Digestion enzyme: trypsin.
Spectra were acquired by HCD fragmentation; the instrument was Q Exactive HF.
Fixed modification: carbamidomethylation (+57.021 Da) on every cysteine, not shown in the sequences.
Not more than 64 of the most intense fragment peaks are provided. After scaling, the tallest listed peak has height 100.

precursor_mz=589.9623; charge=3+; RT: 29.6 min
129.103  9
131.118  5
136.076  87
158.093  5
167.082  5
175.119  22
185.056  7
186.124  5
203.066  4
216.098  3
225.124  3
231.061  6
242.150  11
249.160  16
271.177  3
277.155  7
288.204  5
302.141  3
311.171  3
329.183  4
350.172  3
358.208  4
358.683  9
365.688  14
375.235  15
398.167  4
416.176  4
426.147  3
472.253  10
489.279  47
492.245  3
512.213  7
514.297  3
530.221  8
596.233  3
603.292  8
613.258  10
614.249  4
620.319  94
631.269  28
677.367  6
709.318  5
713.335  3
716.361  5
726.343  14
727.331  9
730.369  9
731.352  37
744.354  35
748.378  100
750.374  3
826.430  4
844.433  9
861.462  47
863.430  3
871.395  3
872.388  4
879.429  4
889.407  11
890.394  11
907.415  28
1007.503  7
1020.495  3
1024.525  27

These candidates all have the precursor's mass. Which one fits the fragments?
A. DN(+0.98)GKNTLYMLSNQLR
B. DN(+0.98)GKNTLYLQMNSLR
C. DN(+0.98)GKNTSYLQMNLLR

DN(+0.98)GKNTLYLQMNSLR, option B.

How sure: 95%
Peak annotations:
immonium Y 136.076
y1-NH3 158.093
y1 175.119
internal-GK 186.124
a2 203.066
internal-NT 216.098
b2 231.061
internal-LQ 242.150
internal-LY-CO 249.160
y2-NH3 271.177
internal-LY 277.155
y2 288.204
internal-NTL-H2O 311.171
internal-NTL 329.183
y3-NH3 358.208
y6-H2O++ 365.688
y3 375.235
b4-H2O 398.167
b4 416.176
y4-NH3 472.253
y4 489.279
internal-NTLY 492.245
b5-H2O 512.213
b5 530.221
y5-NH3 603.292
b6-H2O 613.258
y5 620.319
b6 631.269
a7 716.361
b7-H2O 726.343
b7-NH3 727.331
y6-H2O 730.369
y6-NH3 731.352
b7 744.354
y6 748.378
y7-NH3 844.433
y7 861.462
b8-H2O 889.407
b8-NH3 890.394
b8 907.415
y8-NH3 1007.503
b9 1020.495
y8 1024.525